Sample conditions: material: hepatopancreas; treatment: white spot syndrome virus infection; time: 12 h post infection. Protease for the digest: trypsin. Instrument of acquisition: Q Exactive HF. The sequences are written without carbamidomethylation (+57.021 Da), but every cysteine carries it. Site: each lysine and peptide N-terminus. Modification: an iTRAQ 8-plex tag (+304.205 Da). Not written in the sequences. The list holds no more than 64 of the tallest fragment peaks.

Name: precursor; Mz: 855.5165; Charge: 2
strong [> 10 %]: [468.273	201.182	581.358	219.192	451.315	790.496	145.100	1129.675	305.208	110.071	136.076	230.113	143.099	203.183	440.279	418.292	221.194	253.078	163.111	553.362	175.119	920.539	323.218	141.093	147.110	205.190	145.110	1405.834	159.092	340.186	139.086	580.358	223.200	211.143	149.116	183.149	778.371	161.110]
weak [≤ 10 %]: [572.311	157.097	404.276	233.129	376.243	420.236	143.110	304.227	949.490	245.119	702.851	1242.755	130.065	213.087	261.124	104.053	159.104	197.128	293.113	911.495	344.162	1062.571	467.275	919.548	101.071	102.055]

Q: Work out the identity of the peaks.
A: y1 +K (451.315), y2 +E (580.358), y4 +PL (790.496), y5 +E (919.548), y7 +PL (1129.675), y8 +L (1242.755), b1 +Y (468.273), b2 +L (581.358), b5 +PLE (920.539), a1 (440.279), a2 (553.362), int(PLE) (340.186), immonium E (102.055), immonium Y (136.076)

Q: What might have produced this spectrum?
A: YLPLEPLEK
Confidence: very strong

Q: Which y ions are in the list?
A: y1, y2, y4, y5, y7 and y8.

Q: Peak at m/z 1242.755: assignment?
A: m/z: 1242.755 | Ion: y8 | Description: the last 8 residues (LPLEPLEK), charge 1+